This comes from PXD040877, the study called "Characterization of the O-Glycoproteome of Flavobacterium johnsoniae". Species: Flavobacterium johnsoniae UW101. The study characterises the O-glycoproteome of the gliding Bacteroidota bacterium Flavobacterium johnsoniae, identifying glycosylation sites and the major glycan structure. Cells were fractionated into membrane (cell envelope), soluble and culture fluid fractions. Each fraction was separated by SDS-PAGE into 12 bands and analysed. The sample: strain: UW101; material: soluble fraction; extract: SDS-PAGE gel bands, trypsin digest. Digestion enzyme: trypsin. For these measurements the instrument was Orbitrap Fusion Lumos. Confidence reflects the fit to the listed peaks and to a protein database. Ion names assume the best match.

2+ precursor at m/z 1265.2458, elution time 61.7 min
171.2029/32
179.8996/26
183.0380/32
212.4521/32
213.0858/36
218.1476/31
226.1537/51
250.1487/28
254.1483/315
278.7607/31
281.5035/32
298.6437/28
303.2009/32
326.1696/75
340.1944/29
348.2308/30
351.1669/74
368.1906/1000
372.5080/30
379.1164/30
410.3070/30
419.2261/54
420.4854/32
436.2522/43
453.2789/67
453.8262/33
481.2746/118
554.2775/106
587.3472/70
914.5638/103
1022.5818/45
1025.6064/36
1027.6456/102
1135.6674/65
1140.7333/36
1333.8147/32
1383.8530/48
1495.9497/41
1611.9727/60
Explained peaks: 303.2009 -> y3; 587.3472 -> y6; 914.5638 -> y9; 1027.6456 -> y10; 1140.7333 -> y11; 1495.9497 -> y14; 254.1483 -> b2; 368.1906 -> b3; 481.2746 -> b4; 351.1669 -> b3-NH3; 226.1537 -> a2; 340.1944 -> a3; 453.2789 -> a4; 213.0858 -> int. PD; 326.1696 -> int. IPD; 554.2775 -> int. PDIID
Best match: [Delta:H(2)C(2)]-INNIPDIIDINKLITLLGNLGVK (confidence 40%) or another sequence or form (confidence 60%)
Neutral mass: 2528.477 Da